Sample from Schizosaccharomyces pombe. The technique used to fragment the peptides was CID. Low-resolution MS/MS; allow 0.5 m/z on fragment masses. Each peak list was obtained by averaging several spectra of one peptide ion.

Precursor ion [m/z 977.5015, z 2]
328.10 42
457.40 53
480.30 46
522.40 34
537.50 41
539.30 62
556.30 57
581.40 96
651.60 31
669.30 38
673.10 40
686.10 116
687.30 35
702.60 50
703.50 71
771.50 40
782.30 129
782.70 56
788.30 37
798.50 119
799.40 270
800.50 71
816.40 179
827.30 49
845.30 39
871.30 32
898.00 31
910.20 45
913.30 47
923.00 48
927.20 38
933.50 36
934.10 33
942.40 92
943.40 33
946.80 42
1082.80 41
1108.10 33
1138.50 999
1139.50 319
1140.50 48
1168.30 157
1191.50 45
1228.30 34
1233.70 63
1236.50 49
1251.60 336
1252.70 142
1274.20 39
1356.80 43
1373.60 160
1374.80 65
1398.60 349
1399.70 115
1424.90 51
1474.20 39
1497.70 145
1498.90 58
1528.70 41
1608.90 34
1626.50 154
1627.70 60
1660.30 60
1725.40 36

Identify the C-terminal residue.
Phenylalanine, i.e. F.

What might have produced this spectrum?
NNVEVFLPVDFVTADKF - 99%

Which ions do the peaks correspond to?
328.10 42 b3
457.40 53 ?
480.30 46 y4
522.40 34 ?
537.50 41 ?
539.30 62 b5-NH3
556.30 57 b5
581.40 96 y5
651.60 31 ?
669.30 38 ?
673.10 40 ?
686.10 116 ?
687.30 35 ?
702.60 50 ?
703.50 71 ?
771.50 40 ?
782.30 129 ?
782.70 56 ?
788.30 37 a7
798.50 119 b7-H2O
799.40 270 b7-NH3
800.50 71 b7-NH3 isotope
816.40 179 b7
827.30 49 y7
845.30 39 ?
871.30 32 ?
898.00 31 ?
910.20 45 ?
913.30 47 b8
923.00 48 ?
927.20 38 ?
933.50 36 ?
934.10 33 ?
942.40 92 y8
943.40 33 y8 isotope
946.80 42 ?
1082.80 41 ?
1108.10 33 ?
1138.50 999 y10
1139.50 319 y10 isotope
1140.50 48 ?
1168.30 157 ?
1191.50 45 ?
1228.30 34 ?
1233.70 63 y11-H2O
1236.50 49 ?
1251.60 336 y11
1252.70 142 y11 isotope
1274.20 39 ?
1356.80 43 ?
1373.60 160 b12
1374.80 65 ?
1398.60 349 y12
1399.70 115 y12 isotope
1424.90 51 ?
1474.20 39 ?
1497.70 145 y13
1498.90 58 ?
1528.70 41 b14-NH3
1608.90 34 y14-H2O
1626.50 154 ?
1627.70 60 ?
1660.30 60 ?
1725.40 36 ?

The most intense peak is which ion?
The ion observed at m/z 1138.50 is y10. It represents the last 10 residues (PVDFVTADKF), charge 1+.

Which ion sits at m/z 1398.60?
The annotation at m/z 1398.60 is y12, which stands for the last 12 residues (FLPVDFVTADKF), charge 1+.

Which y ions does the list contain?
y4, y5, y7, y8, y10, y11, y12 and y13.